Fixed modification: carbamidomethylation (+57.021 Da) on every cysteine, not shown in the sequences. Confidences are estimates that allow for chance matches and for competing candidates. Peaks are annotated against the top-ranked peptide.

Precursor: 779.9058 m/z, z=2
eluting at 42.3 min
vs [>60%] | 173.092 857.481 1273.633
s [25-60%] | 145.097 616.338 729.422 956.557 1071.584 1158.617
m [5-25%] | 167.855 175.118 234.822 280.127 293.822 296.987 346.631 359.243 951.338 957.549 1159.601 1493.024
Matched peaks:
  145.097 a2
  173.092 b2
  175.118 y1
  359.243 y3
  616.338 y5
  729.422 y6
  857.481 y7
  956.557 y8
  1071.584 y9
  1158.617 y10
  1273.633 y11
Likeliest peptide: TALDSDVQLQEAIR 0.99
Elemental formula: C65H111N19O25 | Monoisotopic mass: 1557.7999 Da | Error: -1.8 ppm | Explained intensity: 79% | Backbone bonds with an ion: 10 of 13 | Protein's organism: Homo sapiens | Measured neutral mass: 1557.797 Da

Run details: Sample organism: Homo sapiens. Ion dissociation was performed by HCD.